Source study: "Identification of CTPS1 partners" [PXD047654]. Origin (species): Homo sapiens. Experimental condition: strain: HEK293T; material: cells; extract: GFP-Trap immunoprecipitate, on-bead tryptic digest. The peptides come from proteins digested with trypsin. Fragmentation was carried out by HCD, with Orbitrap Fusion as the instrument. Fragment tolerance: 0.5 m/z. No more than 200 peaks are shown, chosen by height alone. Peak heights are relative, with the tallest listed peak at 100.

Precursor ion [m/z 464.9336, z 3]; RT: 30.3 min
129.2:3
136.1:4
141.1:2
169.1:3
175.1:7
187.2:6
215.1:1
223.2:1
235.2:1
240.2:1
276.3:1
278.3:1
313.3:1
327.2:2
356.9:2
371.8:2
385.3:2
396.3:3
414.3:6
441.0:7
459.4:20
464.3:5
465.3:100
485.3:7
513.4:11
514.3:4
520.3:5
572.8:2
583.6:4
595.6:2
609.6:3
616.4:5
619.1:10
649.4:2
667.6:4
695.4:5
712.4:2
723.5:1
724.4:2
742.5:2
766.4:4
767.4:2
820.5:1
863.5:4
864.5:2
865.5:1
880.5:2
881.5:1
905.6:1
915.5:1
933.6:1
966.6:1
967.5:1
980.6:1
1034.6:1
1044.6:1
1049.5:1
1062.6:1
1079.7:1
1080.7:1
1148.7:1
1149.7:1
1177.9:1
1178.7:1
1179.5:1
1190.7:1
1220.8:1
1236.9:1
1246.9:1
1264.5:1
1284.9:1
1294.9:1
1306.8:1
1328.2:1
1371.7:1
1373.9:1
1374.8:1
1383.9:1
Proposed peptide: RAVSVPASFFRR [0.99]
Elemental formula: C63H101N21O15
Precursor error: +0.3 ppm
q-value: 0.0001
Species: Homo sapiens
Observed mass: 1391.779 Da
Order taken from the database: P6-A7, S8-F9
Ion assignments: a1 129.2, y1 175.1, b3 327.2, y5^2 356.9, b4-H2O 396.3, b4 414.3, y7^2 441.0, a5 485.3, b5 513.4, b5 isotope 514.3, y10^2 583.6, y11^2 619.1, y5-NH3 695.4, y5 712.4, y6-NH3 766.4, y6-NH3 isotope 767.4, y7-NH3 863.5, y7-NH3 isotope 864.5, y7 880.5, y7 isotope 881.5, b9 915.5, y9-NH3 1049.5, b10 1062.6